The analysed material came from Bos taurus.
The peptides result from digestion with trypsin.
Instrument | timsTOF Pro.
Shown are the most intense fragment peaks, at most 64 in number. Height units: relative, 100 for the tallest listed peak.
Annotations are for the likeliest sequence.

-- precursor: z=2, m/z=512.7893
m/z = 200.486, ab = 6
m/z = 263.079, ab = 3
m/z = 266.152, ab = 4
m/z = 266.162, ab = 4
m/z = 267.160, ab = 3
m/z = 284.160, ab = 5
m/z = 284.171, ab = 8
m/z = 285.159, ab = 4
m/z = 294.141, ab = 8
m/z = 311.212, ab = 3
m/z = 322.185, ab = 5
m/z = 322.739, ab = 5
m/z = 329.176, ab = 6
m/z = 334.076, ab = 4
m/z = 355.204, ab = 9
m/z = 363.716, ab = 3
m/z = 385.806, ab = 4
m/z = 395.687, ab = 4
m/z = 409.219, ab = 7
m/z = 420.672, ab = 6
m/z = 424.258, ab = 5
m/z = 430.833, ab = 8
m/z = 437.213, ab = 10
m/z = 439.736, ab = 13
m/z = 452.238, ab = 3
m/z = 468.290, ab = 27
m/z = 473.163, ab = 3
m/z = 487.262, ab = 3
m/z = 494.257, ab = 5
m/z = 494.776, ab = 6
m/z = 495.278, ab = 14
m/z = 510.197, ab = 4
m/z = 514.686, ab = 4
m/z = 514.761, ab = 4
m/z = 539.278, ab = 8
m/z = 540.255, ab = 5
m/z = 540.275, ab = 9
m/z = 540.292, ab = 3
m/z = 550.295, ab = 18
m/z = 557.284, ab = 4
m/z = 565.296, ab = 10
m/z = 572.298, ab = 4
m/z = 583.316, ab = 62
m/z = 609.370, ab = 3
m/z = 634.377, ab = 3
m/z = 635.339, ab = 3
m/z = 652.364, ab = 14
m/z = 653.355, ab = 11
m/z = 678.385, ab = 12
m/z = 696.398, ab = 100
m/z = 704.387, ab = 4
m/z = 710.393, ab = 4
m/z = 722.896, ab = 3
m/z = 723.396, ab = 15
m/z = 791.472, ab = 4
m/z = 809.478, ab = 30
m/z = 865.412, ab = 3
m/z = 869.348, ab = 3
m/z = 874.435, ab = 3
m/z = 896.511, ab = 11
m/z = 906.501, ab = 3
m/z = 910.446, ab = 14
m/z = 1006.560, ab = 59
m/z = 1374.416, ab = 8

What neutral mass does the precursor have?
1023.564 Da, obtained as 2 × (m/z − 1.00728).

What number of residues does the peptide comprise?
9 residues long.

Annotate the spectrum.
ion	m/z
y2	284.171
int. LAH	322.185
b3	329.176
y3	355.204
b4-18	424.258
b8^2	439.736
y4	468.290
b5-18	539.278
b5-17	540.255
b5	557.284
y5-18	565.296
y5	583.316
b6-18	652.364
b6-17	653.355
y6-18	678.385
y6	696.398
b7-18	723.396
y7-18	791.472
y7	809.478
y8	896.511

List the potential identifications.
1. QSILDLAHK	0.99